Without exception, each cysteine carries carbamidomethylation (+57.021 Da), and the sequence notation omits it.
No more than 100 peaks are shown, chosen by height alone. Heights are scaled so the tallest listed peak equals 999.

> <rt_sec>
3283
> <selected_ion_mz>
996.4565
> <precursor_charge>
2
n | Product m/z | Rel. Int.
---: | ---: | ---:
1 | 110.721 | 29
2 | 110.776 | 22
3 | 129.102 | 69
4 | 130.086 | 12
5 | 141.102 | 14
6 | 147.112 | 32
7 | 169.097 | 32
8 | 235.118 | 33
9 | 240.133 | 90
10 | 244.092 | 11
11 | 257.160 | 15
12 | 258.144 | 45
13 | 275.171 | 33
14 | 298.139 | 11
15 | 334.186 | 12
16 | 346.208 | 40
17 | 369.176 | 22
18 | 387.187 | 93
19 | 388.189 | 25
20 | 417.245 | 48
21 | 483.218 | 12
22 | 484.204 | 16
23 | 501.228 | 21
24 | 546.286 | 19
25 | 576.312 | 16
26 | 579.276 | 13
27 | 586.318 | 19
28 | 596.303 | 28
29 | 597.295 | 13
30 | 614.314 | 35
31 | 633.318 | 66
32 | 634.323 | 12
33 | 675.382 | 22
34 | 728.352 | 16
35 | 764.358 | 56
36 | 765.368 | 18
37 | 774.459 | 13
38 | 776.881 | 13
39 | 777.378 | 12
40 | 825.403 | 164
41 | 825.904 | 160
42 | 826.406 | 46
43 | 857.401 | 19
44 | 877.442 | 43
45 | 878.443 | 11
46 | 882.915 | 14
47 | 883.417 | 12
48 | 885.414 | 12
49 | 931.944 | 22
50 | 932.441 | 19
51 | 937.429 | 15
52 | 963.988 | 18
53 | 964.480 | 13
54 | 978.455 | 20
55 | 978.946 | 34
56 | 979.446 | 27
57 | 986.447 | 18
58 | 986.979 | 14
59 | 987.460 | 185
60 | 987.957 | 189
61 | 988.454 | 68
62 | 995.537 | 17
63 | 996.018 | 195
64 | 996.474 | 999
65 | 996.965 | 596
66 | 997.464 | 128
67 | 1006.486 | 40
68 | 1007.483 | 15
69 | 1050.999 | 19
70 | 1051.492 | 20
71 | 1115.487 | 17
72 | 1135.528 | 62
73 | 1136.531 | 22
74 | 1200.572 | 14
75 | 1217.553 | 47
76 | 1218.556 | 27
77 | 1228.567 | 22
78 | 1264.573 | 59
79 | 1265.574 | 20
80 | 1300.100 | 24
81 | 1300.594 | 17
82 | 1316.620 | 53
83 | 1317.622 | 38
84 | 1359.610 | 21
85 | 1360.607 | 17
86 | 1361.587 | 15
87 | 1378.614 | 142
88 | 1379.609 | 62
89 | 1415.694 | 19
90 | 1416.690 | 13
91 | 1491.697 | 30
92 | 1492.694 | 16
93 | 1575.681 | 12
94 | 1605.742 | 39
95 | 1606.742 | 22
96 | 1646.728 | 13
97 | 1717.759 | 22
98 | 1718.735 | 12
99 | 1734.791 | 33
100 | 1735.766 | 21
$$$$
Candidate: EKENINEEELMSEAAQK
How sure: 90%
Lower-ranked matches: -
Modifications: none
Intensity explained: 42%
Bond coverage: 16 of 16
Organism: Bacteroides intestinalis
Neutral mass: 1990.898 Da
Peak identities: 147.112 y1, 275.171 y2, 346.208 y3, 417.245 y4, 546.286 y5, 633.318 y6, 764.358 y7, 877.442 y8, 1006.486 y9, 1135.528 y10, 1264.573 y11, 1378.614 y12, 1491.697 y13, 1605.742 y14, 1734.791 y15, 931.944 y16²⁺, 258.144 b2, 387.187 b3, 501.228 b4, 614.314 b5, 728.352 b6, 857.401 b7, 986.447 b8, 1115.487 b9, 1228.567 b10, 1359.610 b11, 1575.681 b13, 1646.728 b14, 1717.759 b15, 129.102 y1-H2O, 130.086 y1-NH3, 257.160 y2-H2O, 1361.587 y12-NH3, 240.133 b2-H2O, 369.176 b3-H2O, 483.218 b4-H2O, 484.204 b4-NH3, 596.303 b5-H2O, 597.295 b5-NH3, 586.318 a5, 1200.572 a10, 987.460 prec-H2O²⁺, 244.092 int. EN, 388.189 b3 M+1, 634.323 y6 M+1, 765.368 y7 M+1, 878.443 y8 M+1, 932.441 y16²⁺ M+1, 987.957 prec-H2O²⁺ M+1, 988.454 prec-H2O²⁺ M+2, 1007.483 y9 M+1, 1136.531 y10 M+1, 1265.574 y11 M+1, 1360.607 b11 M+1, 1379.609 y12 M+1, 1492.694 y13 M+1, 1606.742 y14 M+1
Probably mixed in: ILDPHVVGEEHYEVAQR, charge 2, m/z 996.00; its peaks: 576.312 b5, 675.382 b6, 1217.553 y10, 1316.620 y11, 1415.694 y12

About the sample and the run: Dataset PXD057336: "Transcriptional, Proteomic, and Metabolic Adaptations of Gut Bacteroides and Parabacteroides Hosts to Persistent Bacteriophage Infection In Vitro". Digest: trypsin. Spectra from Orbitrap Exploris 480, fragmentation method HCD.